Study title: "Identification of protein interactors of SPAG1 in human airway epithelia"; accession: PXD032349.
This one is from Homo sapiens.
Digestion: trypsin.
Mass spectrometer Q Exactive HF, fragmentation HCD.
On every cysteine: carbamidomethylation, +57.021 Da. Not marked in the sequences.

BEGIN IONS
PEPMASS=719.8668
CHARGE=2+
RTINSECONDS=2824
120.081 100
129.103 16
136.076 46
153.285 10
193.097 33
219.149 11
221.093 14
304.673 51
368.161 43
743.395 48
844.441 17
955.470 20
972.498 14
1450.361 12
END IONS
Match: GYFVQTPEELQK - 0.90
Precursor mass error: +3.5 ppm; Explained intensity: 81%; Source protein: 2-hydroxyacyl-CoA lyase 1 (HACL1, Q9UJ83); Residues: 529-540; Protein's organism: Homo sapiens; Residues the ladder does not order: G1-Y2, P7-K12
Assigned peaks: 120.081 [immonium F], 129.103 [y1-H2O], 136.076 [immonium Y], 193.097 [a2], 221.093 [b2], 368.161 [b3], 743.395 [y6], 844.441 [y7], 955.470 [y8-NH3], 972.498 [y8]